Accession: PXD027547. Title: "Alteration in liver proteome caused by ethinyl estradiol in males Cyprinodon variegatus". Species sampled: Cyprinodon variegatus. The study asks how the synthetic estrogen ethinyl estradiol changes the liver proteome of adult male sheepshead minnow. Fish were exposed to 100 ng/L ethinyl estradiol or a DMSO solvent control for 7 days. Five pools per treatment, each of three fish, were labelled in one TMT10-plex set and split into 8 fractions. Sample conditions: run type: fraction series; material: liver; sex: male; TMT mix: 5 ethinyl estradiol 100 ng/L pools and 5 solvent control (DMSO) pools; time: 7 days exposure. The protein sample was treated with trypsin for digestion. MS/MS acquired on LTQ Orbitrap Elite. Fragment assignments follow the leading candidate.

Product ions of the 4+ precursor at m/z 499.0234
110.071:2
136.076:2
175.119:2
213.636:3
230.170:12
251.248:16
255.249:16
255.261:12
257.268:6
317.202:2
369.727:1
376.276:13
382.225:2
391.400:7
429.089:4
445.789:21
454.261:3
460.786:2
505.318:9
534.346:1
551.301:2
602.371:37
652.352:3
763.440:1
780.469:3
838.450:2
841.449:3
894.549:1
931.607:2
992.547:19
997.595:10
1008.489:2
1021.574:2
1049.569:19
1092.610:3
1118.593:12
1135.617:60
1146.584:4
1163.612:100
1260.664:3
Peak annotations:
- 376.276: y1 +K[TMT6plex]
- 505.318: y2 +E
- 602.371: y3 +P
- 317.202: b1 +[TMT6plex]-S
- 454.261: b2 +H
- 780.469: b5 +LGR
- 992.547: b7 +PD
- 1049.569: b8 +G
- 1163.612: b9 +N
- 1260.664: b10 +P
- 763.440: b5-NH3
- 382.225: b5-NH3^2
- 1146.584: b9-NH3
- 1021.574: a8
- 1135.617: a9
- 110.071: imm(H)
- 230.170: cleaved tag
Sequence: [TMT6plex]-SHLGRPDGNPMPEK[TMT6plex] (high, 99%)
Calculated monoisotopic mass: 1992.0617 Da; Precursor mass error: +1.4 ppm; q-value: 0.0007; Measured neutral mass: 1992.064 Da; Peptide ends: one end was not made by the enzyme; Residues the ladder does not order: L3-R5, P6-D7